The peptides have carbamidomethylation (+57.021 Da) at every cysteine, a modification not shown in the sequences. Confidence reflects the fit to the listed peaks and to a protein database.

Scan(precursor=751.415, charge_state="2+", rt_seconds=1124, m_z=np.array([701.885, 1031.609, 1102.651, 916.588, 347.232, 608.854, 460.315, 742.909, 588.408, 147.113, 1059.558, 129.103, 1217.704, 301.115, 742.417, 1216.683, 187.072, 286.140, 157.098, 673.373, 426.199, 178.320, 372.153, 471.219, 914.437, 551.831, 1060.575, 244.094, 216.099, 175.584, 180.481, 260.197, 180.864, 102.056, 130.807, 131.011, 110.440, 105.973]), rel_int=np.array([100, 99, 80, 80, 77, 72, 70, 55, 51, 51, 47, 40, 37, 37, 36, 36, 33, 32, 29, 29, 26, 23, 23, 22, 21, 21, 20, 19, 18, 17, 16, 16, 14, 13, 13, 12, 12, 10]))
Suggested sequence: VGENADSQIKLSIK (near certain, 99%)
PTMs: none
Chemical formula: C64H112N18O23
Calculated mass: 1500.8148 Da
Explained intensity: 82%
Bonds covered: 11 of 13
Protein match: Histone H1.0 (H1-0, P07305)
Location: 60-73
Taxon: Homo sapiens
Neutral mass: 1500.815 Da
Order taken from the database: S7-I9
Identified fragments: immonium E 102.056, a2 129.103, y1 147.113, b2 157.098, int(GE) 187.072, int(SQ) 216.099, int(EN) 244.094, y2 260.197, b3 286.140, int(GEN) 301.115, y3 347.232, int(GENA) 372.153, y4 460.315, b5 471.219, y10^2 551.831, y5 588.408, y11^2 608.854, y12^2 673.373, y13^2 701.885, precursor-18^2 742.417, precursor-17^2 742.909, b9 914.437, y8 916.588, y9 1031.609, y10 1102.651, y11 1216.683

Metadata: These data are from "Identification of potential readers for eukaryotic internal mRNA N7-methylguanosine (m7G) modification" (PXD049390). Sample source (organism): Homo sapiens. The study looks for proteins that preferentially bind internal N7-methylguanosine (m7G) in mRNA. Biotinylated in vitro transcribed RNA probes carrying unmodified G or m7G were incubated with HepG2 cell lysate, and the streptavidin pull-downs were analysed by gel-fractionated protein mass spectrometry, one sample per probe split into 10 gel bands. Sample conditions: strain: HepG2; material: cell lysate; extract: biotinylated RNA probe streptavidin pull-down; fraction: gel band 07. Protease for the digest: trypsin. These spectra were measured on Orbitrap Fusion Lumos.